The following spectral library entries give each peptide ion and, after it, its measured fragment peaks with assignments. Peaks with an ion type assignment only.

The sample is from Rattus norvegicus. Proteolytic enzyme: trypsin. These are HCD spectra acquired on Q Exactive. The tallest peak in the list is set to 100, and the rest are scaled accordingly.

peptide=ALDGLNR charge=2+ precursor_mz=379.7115
157.133, 97 = a2
158.093, 5 = y1-NH3
175.119, 21 = y1
185.128, 21 = b2
201.123, 2 = internal-LD-CO
229.119, 5 = internal-LD
272.134, 10 = y2-NH3
286.139, 3 = internal-LDG
289.161, 6 = y2
402.244, 3 = y3
442.239, 3 = y4-NH3
459.267, 54 = y4
556.280, 5 = y5-H2O
557.270, 6 = y5-NH3
574.294, 100 = y5
687.377, 5 = y6
Est. probability: 99%

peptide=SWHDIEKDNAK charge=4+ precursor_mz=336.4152
147.113, 55 = y1
159.092, 100 = immonium W
201.124, 28 = y2-NH3
218.150, 20 = y2
301.114, 15 = internal-DNA
332.193, 33 = y3
439.171, 18 = internal-WHD
448.218, 15 = precursor^3+
575.313, 19 = y5
704.358, 15 = y6
Est. probability: 99%

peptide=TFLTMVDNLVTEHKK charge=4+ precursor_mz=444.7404
147.113, 18 = y1
221.128, 100 = a2
249.124, 67 = b2
275.208, 12 = y2
329.146, 15 = internal-VDN
343.162, 20 = internal-DNL
362.208, 26 = b3
368.156, 16 = internal-TEH
412.269, 24 = y3
463.259, 29 = b4
496.252, 13 = internal-TEHK
541.307, 11 = y4
542.299, 12 = y9^2+
576.287, 11 = b5-H2O
642.356, 76 = y5
741.424, 51 = y6
854.503, 16 = y7
Est. probability: 99%

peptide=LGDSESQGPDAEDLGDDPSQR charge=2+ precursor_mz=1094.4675
175.119, 9 = y1
487.262, 100 = y4
571.232, 8 = b6-H2O
602.286, 15 = y5
717.311, 9 = b7
774.335, 29 = b8
887.417, 16 = y8
986.393, 7 = b10
1002.441, 20 = y9
1131.496, 14 = y10
1202.522, 11 = y11
1414.596, 30 = b14
1471.628, 55 = b15
1582.634, 11 = y15-NH3
1686.702, 15 = y16
Est. probability: 99%